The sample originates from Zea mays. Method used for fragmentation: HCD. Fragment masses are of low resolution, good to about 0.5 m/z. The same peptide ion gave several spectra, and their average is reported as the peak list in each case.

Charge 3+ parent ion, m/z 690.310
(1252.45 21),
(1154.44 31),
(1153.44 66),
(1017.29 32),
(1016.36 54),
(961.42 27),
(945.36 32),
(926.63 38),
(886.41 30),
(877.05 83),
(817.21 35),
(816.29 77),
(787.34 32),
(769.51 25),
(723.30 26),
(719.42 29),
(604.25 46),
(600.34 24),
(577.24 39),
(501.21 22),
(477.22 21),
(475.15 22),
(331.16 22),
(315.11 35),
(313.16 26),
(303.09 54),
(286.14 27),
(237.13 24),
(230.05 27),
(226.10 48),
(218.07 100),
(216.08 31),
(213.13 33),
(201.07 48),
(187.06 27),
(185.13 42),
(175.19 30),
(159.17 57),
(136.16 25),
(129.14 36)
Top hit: GC(+57.02)VSQVWVHAEPDEGDAGR
Confidence: very high
Mods: carbamidomethylation on C2
Formula: C86H129N27O31S
Calculated mass: 2067.9069 Da
Explained intensity: 58%
Bonds covered: 12 of 18
Stretches of unproven order: G1-C2, S4-Q5, V6-W7, P12-D13, G15-D16, A17-G18
Peak assignments:
(1252.45 21) (y12),
(1154.44 31) (y11 isotope),
(1153.44 66) (y11),
(1017.29 32) (y10 isotope),
(1016.36 54) (y10),
(961.42 27) (?),
(945.36 32) (y9),
(926.63 38) (y17++),
(886.41 30) (?),
(877.05 83) (y16++),
(817.21 35) (y8 isotope),
(816.29 77) (y8),
(787.34 32) (?),
(769.51 25) (y14++),
(723.30 26) (?),
(719.42 29) (?),
(604.25 46) (y6),
(600.34 24) (?),
(577.24 39) (y11++),
(501.21 22) (?),
(477.22 21) (?),
(475.15 22) (y5),
(331.16 22) (?),
(315.11 35) (?),
(313.16 26) (?),
(303.09 54) (y3),
(286.14 27) (y3-NH3),
(237.13 24) (?),
(230.05 27) (?),
(226.10 48) (?),
(218.07 100) (b2),
(216.08 31) (?),
(213.13 33) (?),
(201.07 48) (?),
(187.06 27) (?),
(185.13 42) (?),
(175.19 30) (y1),
(159.17 57) (immonium W),
(136.16 25) (?),
(129.14 36) (?)